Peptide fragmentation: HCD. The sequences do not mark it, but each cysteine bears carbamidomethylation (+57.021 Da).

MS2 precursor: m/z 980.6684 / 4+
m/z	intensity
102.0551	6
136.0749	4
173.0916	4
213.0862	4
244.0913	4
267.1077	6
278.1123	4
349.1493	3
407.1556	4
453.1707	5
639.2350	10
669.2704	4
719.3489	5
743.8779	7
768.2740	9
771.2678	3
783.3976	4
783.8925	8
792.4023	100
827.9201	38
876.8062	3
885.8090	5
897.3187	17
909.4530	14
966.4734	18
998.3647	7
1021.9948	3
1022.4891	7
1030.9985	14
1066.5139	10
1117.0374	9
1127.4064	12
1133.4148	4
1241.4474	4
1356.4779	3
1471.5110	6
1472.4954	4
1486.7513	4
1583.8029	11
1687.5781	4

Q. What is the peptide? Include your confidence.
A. HEGEGEEETENN[Deamidated]DSETAENYAPPETEDVSNRNVVK (0.85) / HEGEGEEETEN[Deamidated]NDSETAENYAPPETEDVSNRNVVK (0.10)
The doubt is over which residue is modified.

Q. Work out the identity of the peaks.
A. {"imm(E)": 102.0551, "imm(Y)": 136.0749, "internal TA": 173.0916, "internal EN": 244.0913, "b2": 267.1077, "internal NY": 278.1123, "internal NYA": 349.1493, "internal ENY": 407.1556, "b4": 453.1707, "b6": 639.2350, "internal PPETED": 669.2704, "y13^2": 743.8779, "b7": 768.2740, "y14-H2O^2": 783.3976, "y14-NH3^2": 783.8925, "y14^2": 792.4023, "y15^2": 827.9201, "b16-H2O^2": 885.8090, "b8": 897.3187, "y16^2": 909.4530, "y17^2": 966.4734, "b9": 998.3647, "y18-H2O^2": 1021.9948, "y18-NH3^2": 1022.4891, "y18^2": 1030.9985, "y19^2": 1066.5139, "y20^2": 1117.0374, "b10": 1127.4064, "b20^2": 1133.4148, "b11": 1241.4474, "b12": 1356.4779, "b13": 1471.5110, "y13": 1486.7513, "y14": 1583.8029, "b15": 1687.5781}

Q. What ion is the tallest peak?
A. m/z 792.4023 represents y14^2, namely the last 14 residues (PPETEDVSNRNVVK), charge 2+.

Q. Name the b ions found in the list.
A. b2, b4, b6, b7, b8, b9, b10, b11, b12, b13, b15 and b20.

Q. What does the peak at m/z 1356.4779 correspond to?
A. What appears at m/z 1356.4779 is b12, namely the first 12 residues (HEGEGEEETENN), charge 1+.

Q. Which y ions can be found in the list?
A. y13, y14, y15, y16, y17, y18, y19 and y20.